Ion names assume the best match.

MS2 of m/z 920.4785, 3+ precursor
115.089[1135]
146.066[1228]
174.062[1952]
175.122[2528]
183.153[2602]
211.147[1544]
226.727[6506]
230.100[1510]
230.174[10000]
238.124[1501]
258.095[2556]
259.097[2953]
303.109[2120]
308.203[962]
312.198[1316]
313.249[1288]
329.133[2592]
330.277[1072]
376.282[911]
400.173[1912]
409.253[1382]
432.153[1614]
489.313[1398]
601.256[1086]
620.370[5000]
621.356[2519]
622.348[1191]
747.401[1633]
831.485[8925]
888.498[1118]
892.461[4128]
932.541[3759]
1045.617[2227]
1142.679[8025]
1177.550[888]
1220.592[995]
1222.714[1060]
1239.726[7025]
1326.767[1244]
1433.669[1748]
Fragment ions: {"146.066": "a(1)", "174.062": "b(1)", "175.122": "y(1)", "183.153": "PL-CO internal", "211.147": "PL internal", "230.100": "PC[Carbamidomethyl]-CO internal", "230.174": "whole tag", "258.095": "PC[Carbamidomethyl] internal", "259.097": "EE internal", "303.109": "b(2)", "308.203": "PPL internal", "312.198": "PLT internal", "329.133": "PC[Carbamidomethyl]A internal", "400.173": "PC[Carbamidomethyl]AA internal", "409.253": "PPLT internal", "432.153": "b(3)", "489.313": "MK[TMT6plex] internal", "601.256": "PC[Carbamidomethyl]AANS internal", "620.370": "y(11)^2", "621.356": "y(5)", "747.401": "EEMK[TMT6plex] internal", "831.485": "y(7)", "932.541": "y(8)", "1045.617": "y(9)", "1142.679": "y(10)", "1177.550": "b(7)", "1222.714": "y(11)-NH3", "1239.726": "y(11)", "1326.767": "y(12)", "1433.669": "b(10)"}
Assignment: [Acetyl]-MEEMK[TMT6plex]PC[Carbamidomethyl]AANSPPLTPIGFLER
Probability correct: 99%
Formula: C118[13C]4H196N29[15N]O36S3; Mass error: +16.0 ppm; Share of listed intensity explained: 81%; Bonds covered: 12 of 21; Measured neutral mass: 2758.414 Da

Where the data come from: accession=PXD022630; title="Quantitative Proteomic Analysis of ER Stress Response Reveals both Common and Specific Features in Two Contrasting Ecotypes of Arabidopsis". Sample organism: Arabidopsis thaliana. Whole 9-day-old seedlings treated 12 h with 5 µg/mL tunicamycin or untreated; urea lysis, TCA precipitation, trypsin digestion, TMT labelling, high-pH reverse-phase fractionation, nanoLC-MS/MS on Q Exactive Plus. Experimental condition: material: whole seedlings. For digestion, trypsin was used. Fragmentation | HCD.